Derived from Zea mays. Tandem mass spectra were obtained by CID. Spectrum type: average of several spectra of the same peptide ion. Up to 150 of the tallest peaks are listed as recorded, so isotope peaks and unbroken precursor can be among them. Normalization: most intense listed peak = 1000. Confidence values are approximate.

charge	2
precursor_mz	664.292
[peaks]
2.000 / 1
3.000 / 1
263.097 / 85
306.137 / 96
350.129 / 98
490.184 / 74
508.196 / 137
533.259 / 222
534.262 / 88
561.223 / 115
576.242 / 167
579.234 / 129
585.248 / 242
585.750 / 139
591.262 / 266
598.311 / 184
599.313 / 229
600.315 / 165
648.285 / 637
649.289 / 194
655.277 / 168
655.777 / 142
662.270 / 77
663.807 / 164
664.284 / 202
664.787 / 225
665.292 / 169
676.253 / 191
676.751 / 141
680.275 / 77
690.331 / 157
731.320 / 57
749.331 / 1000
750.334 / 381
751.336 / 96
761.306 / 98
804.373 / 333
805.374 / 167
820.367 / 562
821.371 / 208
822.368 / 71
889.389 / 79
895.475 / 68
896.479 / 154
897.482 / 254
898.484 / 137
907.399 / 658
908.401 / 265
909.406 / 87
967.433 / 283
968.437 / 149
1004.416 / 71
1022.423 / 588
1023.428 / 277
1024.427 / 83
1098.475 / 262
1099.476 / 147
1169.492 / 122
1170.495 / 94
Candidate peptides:
1. SAFDSATN[Deamidated]GSVDR (confidence 0.99)
Elemental formula: C53H82N16O24
Calculated monoisotopic mass: 1326.5688 Da
Matched intensity: 70%
Peak labels: 749.331 = y7+; 907.399 = y9+; 648.285 = y6+; 1022.423 = y10+; 820.367 = y8+; 750.334 = y7+ iso1; 1023.428 = y10+ iso1; 908.401 = y9+ iso1; 585.248 = y11++; 664.787 = parent++ iso1; 533.259 = y5+; 821.371 = y8+ iso1; 664.284 = parent++; 649.289 = y6+ iso1; 665.292 = parent++ iso2; 655.277 = parent-H2O++; 576.242 = y11-H2O++; 655.777 = parent-H2O++ iso1; 585.750 = y11++ iso1; 508.196 = b5+; 579.234 = b6+; 1169.492 = y11+; 561.223 = b6-H2O+; 350.129 = int. FDS; 306.137 = b3+; 751.336 = y7+ iso2; 1170.495 = y11+ iso1; 534.262 = y5+ iso1; 909.406 = y9+ iso2; 263.097 = int. FD; 1024.427 = y10+ iso2; 889.389 = y9-H2O+; 662.270 = b7-H2O+; 680.275 = b7+; 490.184 = b5-H2O+; 822.368 = y8+ iso2; 1004.416 = y10-H2O+; 731.320 = y7-H2O+